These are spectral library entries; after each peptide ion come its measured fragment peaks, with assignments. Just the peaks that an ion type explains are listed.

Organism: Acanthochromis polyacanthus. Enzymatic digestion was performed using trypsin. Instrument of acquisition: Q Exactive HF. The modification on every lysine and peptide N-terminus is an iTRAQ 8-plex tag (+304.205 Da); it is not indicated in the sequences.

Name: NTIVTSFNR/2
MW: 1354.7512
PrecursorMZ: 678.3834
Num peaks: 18
112.09 7 imm(R-NH3)
158.09 17 y1-NH3
175.12 100 y1
272.14 24 y2-NH3
289.16 8 y2
305.21 20 whole tag
419.20 7 y3-NH3
419.25 78 b1
492.30 6 a2
502.29 16 b2-H2O
520.30 22 b2
523.26 8 y4
624.31 22 y5
633.39 29 b3
723.38 30 y6
732.46 24 b4
836.46 22 y7
937.51 39 y8
Match confidence: 0.99

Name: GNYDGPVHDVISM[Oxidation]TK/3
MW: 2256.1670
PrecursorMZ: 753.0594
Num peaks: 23
110.07 100 imm(H)
136.08 11 imm(Y)
305.21 32 whole tag
352.16 12 VHD internal
362.23 7 b1
451.32 45 y1
465.25 7 HDVI internal
476.28 14 b2
552.36 16 y2
630.30 29 b9++
635.40 12 y3-CH4SO
639.34 7 b3
679.83 11 b10++
699.40 7 y3
722.43 30 y4-CH4SO
786.44 18 y4
811.39 30 b5
835.52 15 y5-CH4SO
899.50 11 y5
908.45 4 b6
979.51 20 a7
1007.51 40 b7
1113.60 8 y7
Match confidence: 0.99